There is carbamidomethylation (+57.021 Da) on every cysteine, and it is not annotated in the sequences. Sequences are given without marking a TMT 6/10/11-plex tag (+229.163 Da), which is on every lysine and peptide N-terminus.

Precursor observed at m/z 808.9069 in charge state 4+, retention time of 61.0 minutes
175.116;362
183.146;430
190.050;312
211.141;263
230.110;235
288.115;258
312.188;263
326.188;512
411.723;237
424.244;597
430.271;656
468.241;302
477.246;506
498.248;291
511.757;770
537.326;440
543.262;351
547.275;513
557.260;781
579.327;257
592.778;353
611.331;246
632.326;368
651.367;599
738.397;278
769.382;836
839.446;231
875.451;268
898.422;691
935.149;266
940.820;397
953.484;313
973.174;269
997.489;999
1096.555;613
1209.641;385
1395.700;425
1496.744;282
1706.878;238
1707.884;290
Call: GHLNSTNCAITQPLTGELVVEHSDAAIR
Estimated confidence: 99%
Not ruled out: none
Error: -16.2 ppm
Matched intensity: 78%
Bond coverage: 19 of 27
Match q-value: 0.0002
Protein: Vacuolar protein sorting-associated protein 26C (Vps26c, O35075)
Location: 180-207
Neutral mass: 3231.598 Da
Residues whose order the peaks leave open: G1-H2, I10-Q12, P13-L14, G16-E17, S23-D24, A25-I27
Peaks accounted for: 175.116 = y1, 183.146 = int(PL-CO), 211.141 = int(PL), 230.110 = int(TQ), 288.115 = int(TGE), 312.188 = int(PLT), 326.188 = b4(2+), 424.244 = b2, 430.271 = y4, 468.241 = b7-H2O(2+), 477.246 = b7(2+), 498.248 = int(PLTGE), 537.326 = b3, 557.260 = b8(2+), 592.778 = b9(2+), 611.331 = int(PLTGEL), 632.326 = y6, 651.367 = b4, 738.397 = b5, 769.382 = y7, 839.446 = b6, 898.422 = y8, 953.484 = b7, 997.489 = y9, 1096.555 = y10, 1209.641 = y11, 1395.700 = y13, 1496.744 = y14, 1706.878 = y16, 1707.884 = y16+i

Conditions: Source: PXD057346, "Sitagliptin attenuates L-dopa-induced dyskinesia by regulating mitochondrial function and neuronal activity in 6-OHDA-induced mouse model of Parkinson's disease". The origin of the sample is Mus musculus. The sample: run type: fraction series; material: striatum; mixed conditions: vehicle + L-dopa and sitagliptin + L-dopa; fraction: fraction 07. Proteins were digested with trypsin. Fragmentation: HCD; instrument: Orbitrap Exploris 240.